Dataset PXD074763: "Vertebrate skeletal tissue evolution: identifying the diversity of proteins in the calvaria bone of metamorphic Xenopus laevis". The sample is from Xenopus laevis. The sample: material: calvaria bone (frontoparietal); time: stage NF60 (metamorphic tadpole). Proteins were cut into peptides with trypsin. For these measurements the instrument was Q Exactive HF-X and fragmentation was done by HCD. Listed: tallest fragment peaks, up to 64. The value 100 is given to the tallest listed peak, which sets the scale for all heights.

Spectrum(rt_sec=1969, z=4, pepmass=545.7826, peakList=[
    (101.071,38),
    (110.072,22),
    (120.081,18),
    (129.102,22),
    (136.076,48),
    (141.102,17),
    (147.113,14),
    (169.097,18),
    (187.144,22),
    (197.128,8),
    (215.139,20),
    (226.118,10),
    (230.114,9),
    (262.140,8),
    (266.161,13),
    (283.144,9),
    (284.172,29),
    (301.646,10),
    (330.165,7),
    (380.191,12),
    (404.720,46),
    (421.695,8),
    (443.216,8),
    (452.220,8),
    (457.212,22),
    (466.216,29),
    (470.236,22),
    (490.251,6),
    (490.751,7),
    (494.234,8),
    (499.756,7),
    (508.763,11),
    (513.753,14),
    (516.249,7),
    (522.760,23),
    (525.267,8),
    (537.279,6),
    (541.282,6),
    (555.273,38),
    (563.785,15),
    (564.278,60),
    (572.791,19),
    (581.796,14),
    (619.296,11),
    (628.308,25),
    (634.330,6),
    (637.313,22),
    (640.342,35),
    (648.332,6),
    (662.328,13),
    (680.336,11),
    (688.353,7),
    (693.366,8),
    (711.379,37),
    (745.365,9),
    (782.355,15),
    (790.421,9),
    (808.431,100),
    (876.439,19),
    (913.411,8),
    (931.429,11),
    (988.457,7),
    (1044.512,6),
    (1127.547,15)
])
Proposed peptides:
* ELHLDHN(deam)ALTQVPAGLGEHK [95%]
Molecular formula: C95H150N28O31
Calculated monoisotopic mass: 2179.1022 Da
Mass error: -0.4 ppm
Intensity explained: 67%
Bonds covered: 11 of 19
Explained peaks:
  808.43 y8
  564.28 b10-H2O++
  404.72 y8++
  101.07 imm Q
  711.38 y7
  640.34 y6
  284.17 y2
  466.22 b8++
  628.31 b11-H2O++
  522.76 b9++
  110.07 imm H
  457.21 b8-H2O++
  470.24 y4
  637.31 b11++
  129.10 y1-H2O
  215.14 a2
  169.10 PA internal
  141.10 PA-CO internal
  1127.55 b10-H2O
  147.11 y1
  513.75 b9-H2O++
  266.16 y2-H2O
  380.19 b3
  931.43 b8
  226.12 PAG internal
  790.42 y8-H2O
  230.11 TQ internal
  745.37 b6
  525.27 PAGLGE internal
  693.37 y7-H2O
  421.70 b7-H2O++
  197.13 VP internal
  913.41 b8-H2O
  1044.51 b9
  541.28 precursor-H2O++++